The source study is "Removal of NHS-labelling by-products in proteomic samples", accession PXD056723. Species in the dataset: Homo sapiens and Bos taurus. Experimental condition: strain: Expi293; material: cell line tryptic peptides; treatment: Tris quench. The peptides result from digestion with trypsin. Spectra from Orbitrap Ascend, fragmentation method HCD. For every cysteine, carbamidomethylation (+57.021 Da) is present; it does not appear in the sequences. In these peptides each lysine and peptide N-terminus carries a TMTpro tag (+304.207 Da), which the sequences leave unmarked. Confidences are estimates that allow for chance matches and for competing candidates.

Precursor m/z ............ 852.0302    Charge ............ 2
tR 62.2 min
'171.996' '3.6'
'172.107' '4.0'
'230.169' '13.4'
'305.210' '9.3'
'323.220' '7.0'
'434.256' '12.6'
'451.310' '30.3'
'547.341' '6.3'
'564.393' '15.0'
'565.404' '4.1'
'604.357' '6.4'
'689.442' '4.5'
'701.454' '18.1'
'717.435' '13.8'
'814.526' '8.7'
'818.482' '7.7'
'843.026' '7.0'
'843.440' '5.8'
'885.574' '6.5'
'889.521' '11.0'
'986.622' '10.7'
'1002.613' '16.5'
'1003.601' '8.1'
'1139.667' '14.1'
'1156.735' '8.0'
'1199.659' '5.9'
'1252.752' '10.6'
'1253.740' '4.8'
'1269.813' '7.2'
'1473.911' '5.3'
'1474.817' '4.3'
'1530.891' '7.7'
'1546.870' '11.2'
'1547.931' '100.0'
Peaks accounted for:
451.310  y1
564.393  y2
701.454  y3
814.526  y4
885.574  y5
986.622  y6
1156.735  y8
1269.813  y9
434.256  b1
547.341  b2
604.357  b3
717.435  b4
818.482  b5
889.521  b6
1002.613  b7
1139.667  b8
1252.752  b9
689.442  a4
843.026  parent-H2O++
305.210  whole tag
Sequence: ELGITALHIK - very high
PTMs: only the fixed ones; Chemical formula: C66[13C]14H137N15[15N]4O20; Error: -10.6 ppm; Matched intensity: 55%; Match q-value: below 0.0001